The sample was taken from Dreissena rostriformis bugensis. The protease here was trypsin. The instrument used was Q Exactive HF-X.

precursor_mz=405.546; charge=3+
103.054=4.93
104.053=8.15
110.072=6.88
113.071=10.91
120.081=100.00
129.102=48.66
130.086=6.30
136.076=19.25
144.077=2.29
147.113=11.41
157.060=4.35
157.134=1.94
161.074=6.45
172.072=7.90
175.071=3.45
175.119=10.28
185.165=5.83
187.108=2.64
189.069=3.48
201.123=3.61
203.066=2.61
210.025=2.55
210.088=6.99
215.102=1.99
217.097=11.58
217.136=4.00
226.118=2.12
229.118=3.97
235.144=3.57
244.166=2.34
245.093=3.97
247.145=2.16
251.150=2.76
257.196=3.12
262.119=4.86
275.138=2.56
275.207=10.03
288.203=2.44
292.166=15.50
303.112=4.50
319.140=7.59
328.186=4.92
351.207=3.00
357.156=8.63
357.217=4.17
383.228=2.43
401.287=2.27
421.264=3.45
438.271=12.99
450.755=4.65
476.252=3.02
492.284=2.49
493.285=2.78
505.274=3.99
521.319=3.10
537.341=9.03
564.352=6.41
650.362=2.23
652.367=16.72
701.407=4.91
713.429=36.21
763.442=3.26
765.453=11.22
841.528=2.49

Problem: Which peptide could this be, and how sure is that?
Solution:
* FNGMIDVYKK - confident, 99%

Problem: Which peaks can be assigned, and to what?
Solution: {"147.113": "y1+", "275.207": "y2+", "438.271": "y3+", "537.341": "y4+", "652.367": "y5+", "765.453": "y6+", "383.228": "y6++", "262.119": "b2+", "319.140": "b3+", "129.102": "y1-H2O+", "130.086": "y1-NH3+", "257.196": "y2-H2O+", "245.093": "b2-NH3+", "144.077": "internal NG-CO", "161.074": "internal GM-CO", "172.072": "internal NG", "187.108": "internal DV-CO", "189.069": "internal GM", "201.123": "internal ID-CO", "215.102": "internal DV", "229.118": "internal ID", "292.166": "internal YK", "303.112": "internal NGM", "328.186": "internal IDV", "104.053": "imm(M)", "120.081": "imm(F)", "136.076": "imm(Y)"}

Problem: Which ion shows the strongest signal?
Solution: m/z 120.081 is assigned as imm(F), that is, the immonium ion of phenylalanine.

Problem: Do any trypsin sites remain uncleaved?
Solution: n = 1; after K9.

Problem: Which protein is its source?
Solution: ADP/ATP translocase (DPMN_023716, A0A9D4RBM8, Dreissena polymorpha), residues 161 to 170.